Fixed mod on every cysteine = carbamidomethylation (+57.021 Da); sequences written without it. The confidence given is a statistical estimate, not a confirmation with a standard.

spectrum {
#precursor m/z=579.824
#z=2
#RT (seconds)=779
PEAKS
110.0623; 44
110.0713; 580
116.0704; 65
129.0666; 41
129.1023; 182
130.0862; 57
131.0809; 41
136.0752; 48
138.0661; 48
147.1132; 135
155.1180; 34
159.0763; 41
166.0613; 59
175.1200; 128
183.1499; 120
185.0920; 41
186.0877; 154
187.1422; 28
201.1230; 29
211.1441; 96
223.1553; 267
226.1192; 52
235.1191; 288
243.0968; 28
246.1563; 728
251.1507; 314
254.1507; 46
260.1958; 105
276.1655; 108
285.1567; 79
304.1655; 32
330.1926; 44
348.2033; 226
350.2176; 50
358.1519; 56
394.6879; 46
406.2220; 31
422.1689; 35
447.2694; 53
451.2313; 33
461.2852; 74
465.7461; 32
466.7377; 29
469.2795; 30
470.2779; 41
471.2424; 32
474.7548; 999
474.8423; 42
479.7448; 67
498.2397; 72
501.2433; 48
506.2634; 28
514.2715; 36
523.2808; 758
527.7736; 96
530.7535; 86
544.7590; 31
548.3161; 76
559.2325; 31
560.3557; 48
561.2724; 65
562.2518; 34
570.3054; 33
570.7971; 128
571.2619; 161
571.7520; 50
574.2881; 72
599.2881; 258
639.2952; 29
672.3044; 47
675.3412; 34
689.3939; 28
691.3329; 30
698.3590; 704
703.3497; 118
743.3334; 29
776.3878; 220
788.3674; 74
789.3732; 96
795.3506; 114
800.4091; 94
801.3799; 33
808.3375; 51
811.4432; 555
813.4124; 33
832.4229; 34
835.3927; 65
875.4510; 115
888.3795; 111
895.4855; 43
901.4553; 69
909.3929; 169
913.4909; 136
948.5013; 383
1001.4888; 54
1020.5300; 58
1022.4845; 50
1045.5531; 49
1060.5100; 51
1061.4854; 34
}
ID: IPHLVTHDAR
Chance of being right: 0.99
Mods: none | Intensity explained: 61% | Backbone bonds with an ion: 8 of 9 | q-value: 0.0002 | Residues whose order the peaks leave open: H7-D8
Annotated peaks:
* 175.12 = y1
* 246.16 = y2
* 498.24 = y4
* 599.29 = y5
* 698.36 = y6
* 811.44 = y7
* 406.22 = y7^2+
* 948.50 = y8
* 474.75 = y8^2+
* 1045.55 = y9
* 523.28 = y9^2+
* 211.14 = b2
* 348.20 = b3
* 461.29 = b4
* 560.36 = b5
* 913.49 = b8
* 465.75 = y8-18^2+
* 514.27 = y9-18^2+
* 330.19 = b3-18
* 895.49 = b8-18
* 183.15 = a2
* 201.12 = internal VT
* 223.16 = internal HL-28
* 235.12 = internal PH
* 251.15 = internal HL
* 350.22 = internal HLV
* 447.27 = internal PHLV
* 548.32 = internal PHLVT
* 110.07 = Imm-H

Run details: Organism of origin: Mus musculus. Nuclear/cytoplasmic protein kit extraction, sonication, acetone precipitation, trypsin digestion, DTT/IAA; nanoLC (EASY-nLC 1200, 25 cm C18, 90 min gradient) on Orbitrap Exploris 480 with FAIMS (-45/-65 V), DDA top-25 HCD. Sample conditions: material: primary myoblasts; genotype: floxed control (Tnf flox); time: 2 days differentiation; extract: cytoplasmic protein fraction. Cleavage enzyme: trypsin. Setup: Orbitrap Exploris 480, HCD.